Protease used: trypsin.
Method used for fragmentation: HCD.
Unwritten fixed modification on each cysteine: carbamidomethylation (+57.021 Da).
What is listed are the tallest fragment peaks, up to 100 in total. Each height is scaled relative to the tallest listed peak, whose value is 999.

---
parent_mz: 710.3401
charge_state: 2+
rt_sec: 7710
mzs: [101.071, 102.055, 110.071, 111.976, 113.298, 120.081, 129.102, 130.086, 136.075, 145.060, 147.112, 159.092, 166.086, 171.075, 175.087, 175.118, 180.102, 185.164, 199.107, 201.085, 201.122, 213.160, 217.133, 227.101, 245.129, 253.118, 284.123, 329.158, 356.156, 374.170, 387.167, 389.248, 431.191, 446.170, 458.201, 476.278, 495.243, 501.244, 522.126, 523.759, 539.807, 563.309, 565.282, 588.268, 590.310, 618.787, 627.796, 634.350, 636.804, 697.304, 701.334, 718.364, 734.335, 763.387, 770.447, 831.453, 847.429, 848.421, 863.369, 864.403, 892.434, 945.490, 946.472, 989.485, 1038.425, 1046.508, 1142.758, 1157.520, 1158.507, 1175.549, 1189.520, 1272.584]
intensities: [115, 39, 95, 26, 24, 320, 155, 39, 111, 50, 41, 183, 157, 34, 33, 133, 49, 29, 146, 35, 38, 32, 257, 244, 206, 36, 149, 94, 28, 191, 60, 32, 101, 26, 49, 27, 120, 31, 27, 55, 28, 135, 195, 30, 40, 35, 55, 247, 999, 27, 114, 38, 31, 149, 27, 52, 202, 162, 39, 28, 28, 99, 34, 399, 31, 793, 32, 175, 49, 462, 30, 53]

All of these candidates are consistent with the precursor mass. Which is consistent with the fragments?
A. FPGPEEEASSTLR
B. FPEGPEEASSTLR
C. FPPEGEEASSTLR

FPEGPEEASSTLR (B).

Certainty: secure, 99%
Fragment annotation: y12 2+ = 636.80 | y10 = 1046.51 | y11 = 1175.55 | y9 = 989.49 | immonium F = 120.08 | a2 = 217.13 | y6 = 634.35 | int PE = 227.10 | b2 = 245.13 | b3 = 374.17 | y7 = 763.39 | int PEG = 284.12 | int PE-CO = 199.11 | y5 = 563.31 | y1 = 175.12 | y9 2+ = 495.24 | precursor-H2O 2+ = 701.33 | b4 = 431.19 | y10 2+ = 523.76 | y12-H2O 2+ = 627.80 | immonium E = 102.06 | int EA = 201.09 | y3 = 389.25 | y8 = 892.43 | b3-H2O = 356.16 | y4 = 476.28